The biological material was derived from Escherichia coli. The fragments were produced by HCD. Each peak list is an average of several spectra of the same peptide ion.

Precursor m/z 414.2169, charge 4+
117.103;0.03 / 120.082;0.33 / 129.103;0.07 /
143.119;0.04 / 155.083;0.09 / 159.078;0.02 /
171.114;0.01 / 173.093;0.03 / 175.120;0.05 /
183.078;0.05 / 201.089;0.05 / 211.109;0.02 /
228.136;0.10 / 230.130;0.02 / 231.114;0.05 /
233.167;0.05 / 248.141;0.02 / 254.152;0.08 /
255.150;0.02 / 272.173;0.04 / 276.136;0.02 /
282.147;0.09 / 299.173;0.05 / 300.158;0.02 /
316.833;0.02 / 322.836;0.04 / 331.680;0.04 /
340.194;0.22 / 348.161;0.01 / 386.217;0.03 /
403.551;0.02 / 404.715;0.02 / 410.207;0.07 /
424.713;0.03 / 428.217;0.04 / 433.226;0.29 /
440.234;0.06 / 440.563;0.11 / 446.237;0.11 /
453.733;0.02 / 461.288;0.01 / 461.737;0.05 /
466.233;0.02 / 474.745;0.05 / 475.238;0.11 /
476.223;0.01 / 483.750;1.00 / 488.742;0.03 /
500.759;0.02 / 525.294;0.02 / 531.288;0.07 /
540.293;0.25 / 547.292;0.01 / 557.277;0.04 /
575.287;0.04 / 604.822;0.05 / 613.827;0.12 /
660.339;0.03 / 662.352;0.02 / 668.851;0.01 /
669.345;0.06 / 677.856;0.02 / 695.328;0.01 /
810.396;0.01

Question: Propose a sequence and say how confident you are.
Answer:
1) EAVQFLTGEHRNPR 0.99

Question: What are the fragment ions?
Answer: 175.120 -> y1 | 272.173 -> y2 | 386.217 -> y3 | 340.194 -> y5^2+ | 404.715 -> y6^2+ | 433.226 -> y7^2+ | 483.750 -> y8^2+ | 322.836 -> y8^3+ | 540.293 -> y9^2+ | 613.827 -> y10^2+ | 677.856 -> y11^2+ | 201.089 -> b2 | 300.158 -> b3 | 428.217 -> b4 | 575.287 -> b5 | 255.150 -> y2-17 | 525.294 -> y4-17 | 662.352 -> y5-17 | 331.680 -> y5-17^2+ | 424.713 -> y7-17^2+ | 474.745 -> y8-18^2+ | 475.238 -> y8-17^2+ | 531.288 -> y9-18^2+ | 604.822 -> y10-18^2+ | 668.851 -> y11-18^2+ | 669.345 -> y11-17^2+ | 183.078 -> b2-18 | 282.147 -> b3-18 | 410.207 -> b4-18 | 557.277 -> b5-18 | 173.093 -> a2 | 547.292 -> a5 | 143.119 -> internal AV-28 | 159.078 -> internal TG | 171.114 -> internal AV | 228.136 -> internal VQ | 248.141 -> internal QF-28 | 276.136 -> internal QF | 299.173 -> internal AVQ | 446.237 -> internal AVQF | 120.082 -> immonium F

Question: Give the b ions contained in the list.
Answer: b2, b3, b4 and b5.

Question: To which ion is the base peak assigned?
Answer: The peak at m/z 483.750 is assigned to y8^2+, which represents the last 8 residues (TGEHRNPR), charge 2+.